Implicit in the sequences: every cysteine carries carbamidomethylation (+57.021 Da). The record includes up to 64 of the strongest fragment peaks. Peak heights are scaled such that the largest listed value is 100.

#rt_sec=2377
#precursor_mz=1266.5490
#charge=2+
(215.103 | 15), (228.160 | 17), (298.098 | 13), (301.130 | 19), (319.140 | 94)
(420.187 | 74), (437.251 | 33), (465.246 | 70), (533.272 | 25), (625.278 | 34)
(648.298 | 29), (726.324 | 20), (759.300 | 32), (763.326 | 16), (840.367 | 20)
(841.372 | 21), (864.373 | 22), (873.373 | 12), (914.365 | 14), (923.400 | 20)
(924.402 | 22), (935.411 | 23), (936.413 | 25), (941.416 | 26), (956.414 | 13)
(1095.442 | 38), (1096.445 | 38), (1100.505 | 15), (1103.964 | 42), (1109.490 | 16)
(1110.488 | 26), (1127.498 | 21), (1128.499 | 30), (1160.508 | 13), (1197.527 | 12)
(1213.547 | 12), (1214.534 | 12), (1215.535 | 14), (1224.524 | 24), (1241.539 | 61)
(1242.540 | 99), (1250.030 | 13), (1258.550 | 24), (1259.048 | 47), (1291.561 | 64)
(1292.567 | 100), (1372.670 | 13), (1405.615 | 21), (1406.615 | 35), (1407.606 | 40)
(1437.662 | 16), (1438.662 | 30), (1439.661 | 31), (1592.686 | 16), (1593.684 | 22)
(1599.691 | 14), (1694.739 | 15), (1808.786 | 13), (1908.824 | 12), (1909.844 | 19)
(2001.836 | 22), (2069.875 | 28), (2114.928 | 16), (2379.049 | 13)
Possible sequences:
#1 DVLHCTNTWNPVCATDDITYH: confident, 99%
Mods: only the fixed ones
Formula: C108H158N30O37S2
Precursor mass error: -0.4 ppm
Bonds covered: 16 of 20
Taxon: Equus caballus
Peak assignments:
b2 215.103
int HC 298.098
y2-H2O 301.130
y2 319.140
y3 420.187
a4 437.251
b4 465.246
y4 533.272
b5 625.278
y5 648.298
b6 726.324
y6 763.326
b7 840.367
b7 isotope 841.372
y7 864.373
b8-H2O 923.400
b8-H2O isotope 924.402
y8 935.411
y8 isotope 936.413
b8 941.416
y9 1095.442
y9 isotope 1096.445
b9-H2O 1109.490
b9 1127.498
a10 1213.547
b10 1241.539
y11 1291.561
y11 isotope 1292.567
y12 1405.615
y12 isotope 1406.615
y12 2nd isotope 1407.606
b12 1437.662

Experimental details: The analysed material came from Equus caballus. Recorded for this sample: material: seminal plasma. Cleaved with trypsin. The peptide ions were fragmented by HCD; the mass spectrometer was Q Exactive HF.